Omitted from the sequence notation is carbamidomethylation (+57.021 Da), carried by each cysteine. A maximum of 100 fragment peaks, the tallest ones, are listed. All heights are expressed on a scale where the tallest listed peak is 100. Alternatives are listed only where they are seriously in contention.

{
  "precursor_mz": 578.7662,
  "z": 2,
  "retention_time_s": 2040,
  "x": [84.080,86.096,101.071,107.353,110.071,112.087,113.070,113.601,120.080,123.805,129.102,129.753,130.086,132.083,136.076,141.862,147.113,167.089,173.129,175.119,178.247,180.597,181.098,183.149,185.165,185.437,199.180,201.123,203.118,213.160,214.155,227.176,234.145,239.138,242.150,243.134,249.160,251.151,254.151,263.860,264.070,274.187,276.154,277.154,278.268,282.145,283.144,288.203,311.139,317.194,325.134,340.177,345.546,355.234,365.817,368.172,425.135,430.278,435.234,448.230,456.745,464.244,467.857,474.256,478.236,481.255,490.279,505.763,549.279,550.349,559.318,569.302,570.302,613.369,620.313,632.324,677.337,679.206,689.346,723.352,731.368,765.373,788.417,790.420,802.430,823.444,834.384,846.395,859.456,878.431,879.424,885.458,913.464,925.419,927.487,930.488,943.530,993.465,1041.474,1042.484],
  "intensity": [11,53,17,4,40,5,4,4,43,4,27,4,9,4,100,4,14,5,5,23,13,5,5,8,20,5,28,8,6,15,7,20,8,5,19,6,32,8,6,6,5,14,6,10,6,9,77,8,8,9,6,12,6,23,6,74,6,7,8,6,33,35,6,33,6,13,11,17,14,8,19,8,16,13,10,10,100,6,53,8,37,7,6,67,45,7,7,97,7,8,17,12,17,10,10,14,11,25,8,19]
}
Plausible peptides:
  YFDGDELAAR - 99%
PTMs: none; Formula: C51H73N13O18; Matched intensity: 29%; Observed mass: 1155.518 Da; Order not shown by the fragments: G4-D5
Labelled peaks: 86.096 -> imm. L/I, 112.087 -> imm. R-NH3, 120.080 -> imm. F, 136.076 -> imm. Y, 175.119 -> y1, 283.144 -> a2, 311.139 -> b2, 317.194 -> y3, 430.278 -> y4, 559.318 -> y5, 731.368 -> y7, 846.395 -> y8, 993.465 -> y9

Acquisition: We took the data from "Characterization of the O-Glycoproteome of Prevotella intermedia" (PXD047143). The sample originates from Prevotella intermedia ATCC 25611 = DSM 20706. Conditions of this sample: strain: ATCC 25611. Enzyme used for proteolysis: trypsin. Data were collected on Orbitrap Fusion Lumos.